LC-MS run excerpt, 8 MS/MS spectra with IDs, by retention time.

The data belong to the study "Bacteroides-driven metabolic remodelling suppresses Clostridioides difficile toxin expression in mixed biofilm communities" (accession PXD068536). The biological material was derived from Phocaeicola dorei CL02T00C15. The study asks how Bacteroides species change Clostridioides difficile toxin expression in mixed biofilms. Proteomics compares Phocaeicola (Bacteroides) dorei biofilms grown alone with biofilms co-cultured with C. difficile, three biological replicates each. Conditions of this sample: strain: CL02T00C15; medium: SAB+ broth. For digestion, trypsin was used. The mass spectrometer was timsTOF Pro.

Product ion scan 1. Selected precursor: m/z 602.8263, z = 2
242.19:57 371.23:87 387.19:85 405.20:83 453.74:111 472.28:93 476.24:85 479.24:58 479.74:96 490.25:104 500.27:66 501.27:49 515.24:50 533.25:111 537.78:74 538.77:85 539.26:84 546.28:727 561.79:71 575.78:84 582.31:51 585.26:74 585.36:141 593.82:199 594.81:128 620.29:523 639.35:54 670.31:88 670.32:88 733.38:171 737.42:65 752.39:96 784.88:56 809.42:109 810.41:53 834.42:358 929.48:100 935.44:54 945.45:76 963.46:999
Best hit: LKETLSQEEK [secure]
Modified residues: none | Formula: C51H89N13O20 | Matched intensity: 69%
Fragment matches: 242.19 = b2, 371.23 = b3, 387.19 = y3-H2O, 405.20 = y3, 472.28 = b4, 515.24 = y4-H2O, 533.25 = y4, 537.78 = y9-NH3(2+), 546.28 = y9(2+), 585.36 = b5, 593.82 = parent-H2O(2+), 620.29 = y5, 733.38 = y6, 834.42 = y7, 929.48 = b8, 945.45 = y8-H2O, 963.46 = y8

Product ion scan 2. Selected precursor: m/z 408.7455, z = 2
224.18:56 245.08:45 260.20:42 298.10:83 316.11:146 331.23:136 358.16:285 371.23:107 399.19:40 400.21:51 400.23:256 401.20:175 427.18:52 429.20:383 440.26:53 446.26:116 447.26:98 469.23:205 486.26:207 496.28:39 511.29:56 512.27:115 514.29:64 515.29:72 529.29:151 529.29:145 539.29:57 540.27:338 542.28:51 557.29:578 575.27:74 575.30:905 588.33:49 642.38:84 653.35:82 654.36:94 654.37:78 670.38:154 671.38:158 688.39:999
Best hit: KIEDAIK [secure]
Modified residues: none | Formula: C36H65N9O12 | Matched intensity: 79%
Fragment matches: 224.18 = b2-H2O, 245.08 = internal ED, 260.20 = y2, 298.10 = internal EDA-H2O, 316.11 = internal EDA, 331.23 = y3, 358.16 = internal IED, 371.23 = b3, 400.23 = parent-NH3(2+), 429.20 = internal IEDA, 446.26 = y4, 469.23 = b4-NH3, 486.26 = b4, 529.29 = a5, 539.29 = b5-H2O, 540.27 = b5-NH3, 557.29 = b5, 575.30 = y5, 642.38 = a6, 653.35 = b6-NH3, 670.38 = b6, 688.39 = y6

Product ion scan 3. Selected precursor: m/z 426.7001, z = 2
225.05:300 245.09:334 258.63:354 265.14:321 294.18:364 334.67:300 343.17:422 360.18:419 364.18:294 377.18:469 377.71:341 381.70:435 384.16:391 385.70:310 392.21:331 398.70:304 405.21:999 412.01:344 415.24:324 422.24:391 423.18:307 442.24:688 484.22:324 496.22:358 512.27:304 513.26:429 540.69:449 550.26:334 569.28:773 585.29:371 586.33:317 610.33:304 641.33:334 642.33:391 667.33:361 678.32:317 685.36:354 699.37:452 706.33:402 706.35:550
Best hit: EGPM[Oxidation]QFK [probable]
Modified residues: oxidation on M4 | Formula: C37H57N9O12S | Matched intensity: 18%
Fragment matches: 294.18 = y2, 405.21 = y3-NH3, 422.24 = y3, 569.28 = y4, 706.33 = y6-NH3

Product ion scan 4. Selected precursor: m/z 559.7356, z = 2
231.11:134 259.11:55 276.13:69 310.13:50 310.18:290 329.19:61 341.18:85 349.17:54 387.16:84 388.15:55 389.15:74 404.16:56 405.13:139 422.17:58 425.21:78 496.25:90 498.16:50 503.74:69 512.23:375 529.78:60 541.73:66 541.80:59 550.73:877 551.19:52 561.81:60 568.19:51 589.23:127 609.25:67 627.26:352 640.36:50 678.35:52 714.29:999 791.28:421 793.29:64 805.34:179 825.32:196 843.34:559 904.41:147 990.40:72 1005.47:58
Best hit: QFESDSDYK [secure]
Modified residues: none | Formula: C48H67N11O20 | Matched intensity: 75%
Fragment matches: 259.11 = b2-NH3, 276.13 = b2, 310.18 = y2, 387.16 = b3-H2O, 388.15 = b3-NH3, 405.13 = internal SDSD, 422.17 = y7(2+), 425.21 = y3, 512.23 = y4, 550.73 = parent-H2O(2+), 589.23 = b5-H2O, 609.25 = y5-H2O, 627.26 = y5, 714.29 = y6, 791.28 = b7-H2O, 825.32 = y7-H2O, 843.34 = y7, 990.40 = y8

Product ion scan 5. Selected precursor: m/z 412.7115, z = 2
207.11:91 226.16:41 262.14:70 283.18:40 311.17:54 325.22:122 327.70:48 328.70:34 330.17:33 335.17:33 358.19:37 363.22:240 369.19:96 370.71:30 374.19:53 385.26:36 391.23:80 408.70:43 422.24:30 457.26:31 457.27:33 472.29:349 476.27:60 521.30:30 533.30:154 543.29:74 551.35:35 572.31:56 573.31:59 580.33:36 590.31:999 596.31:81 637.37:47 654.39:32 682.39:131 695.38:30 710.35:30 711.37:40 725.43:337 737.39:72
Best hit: SFGGTIDK [secure]
Modified residues: none | Formula: C36H57N9O13 | Matched intensity: 42%
Fragment matches: 207.11 = a2, 262.14 = y2, 330.17 = internal TID, 369.19 = y7(2+), 476.27 = y4, 533.30 = y5, 572.31 = y6-H2O, 590.31 = y6, 737.39 = y7

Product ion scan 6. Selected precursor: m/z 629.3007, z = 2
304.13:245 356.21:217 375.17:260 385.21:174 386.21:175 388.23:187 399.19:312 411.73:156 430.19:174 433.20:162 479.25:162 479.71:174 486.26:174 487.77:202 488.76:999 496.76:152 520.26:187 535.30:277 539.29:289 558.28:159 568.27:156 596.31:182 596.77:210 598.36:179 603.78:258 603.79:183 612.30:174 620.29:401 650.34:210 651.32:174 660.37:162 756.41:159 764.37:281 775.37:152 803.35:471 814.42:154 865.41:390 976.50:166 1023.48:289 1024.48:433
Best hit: SFSATNDFVNR [secure]
Modified residues: none | Formula: C54H80N16O19 | Matched intensity: 26%
Fragment matches: 304.13 = b3-H2O, 375.17 = b4-H2O, 388.23 = y3, 535.30 = y4, 620.29 = parent-H2O(2+), 650.34 = y5, 764.37 = y6, 865.41 = y7, 1023.48 = y9

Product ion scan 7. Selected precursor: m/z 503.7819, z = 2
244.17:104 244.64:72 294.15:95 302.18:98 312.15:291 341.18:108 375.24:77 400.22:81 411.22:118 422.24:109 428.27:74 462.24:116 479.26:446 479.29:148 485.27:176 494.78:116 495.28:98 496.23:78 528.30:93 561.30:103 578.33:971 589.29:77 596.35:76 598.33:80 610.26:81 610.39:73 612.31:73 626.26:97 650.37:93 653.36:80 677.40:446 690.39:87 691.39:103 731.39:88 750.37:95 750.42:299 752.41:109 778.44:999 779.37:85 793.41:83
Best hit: DITVVGQFK [secure]
Modified residues: none | Formula: C46H75N11O14 | Matched intensity: 58%
Fragment matches: 302.18 = a3, 312.15 = b3-H2O, 411.22 = b4-H2O, 422.24 = y3, 462.24 = y4-NH3, 479.26 = y4, 494.78 = parent-H2O(2+), 528.30 = b5, 561.30 = y5-NH3, 578.33 = y5, 677.40 = y6, 778.44 = y7

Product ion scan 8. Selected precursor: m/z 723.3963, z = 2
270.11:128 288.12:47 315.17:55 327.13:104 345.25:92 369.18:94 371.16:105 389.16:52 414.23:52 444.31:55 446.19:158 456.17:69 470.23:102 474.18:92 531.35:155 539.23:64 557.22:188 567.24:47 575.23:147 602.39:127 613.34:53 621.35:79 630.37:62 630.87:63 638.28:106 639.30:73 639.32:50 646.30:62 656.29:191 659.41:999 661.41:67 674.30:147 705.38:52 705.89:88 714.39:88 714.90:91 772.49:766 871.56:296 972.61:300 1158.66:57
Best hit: DATGETVIGASVVVK [secure]
Modified residues: none | Formula: C62H108N16O23 | Matched intensity: 82%
Fragment matches: 270.11 = b3-H2O, 288.12 = b3, 327.13 = b4-H2O, 345.25 = y3, 389.16 = internal TGET, 444.31 = y4, 446.19 = a5, 456.17 = b5-H2O, 474.18 = b5, 531.35 = y5, 557.22 = b6-H2O, 575.23 = b6, 602.39 = y6, 621.35 = y13-H2O(2+), 630.37 = y13(2+), 630.87 = y13(2+)+i, 646.30 = a7, 656.29 = b7-H2O, 659.41 = y7, 674.30 = b7, 714.39 = parent-H2O(2+), 714.90 = parent-H2O(2+)+i, 772.49 = y8, 871.56 = y9, 972.61 = y10, 1158.66 = y12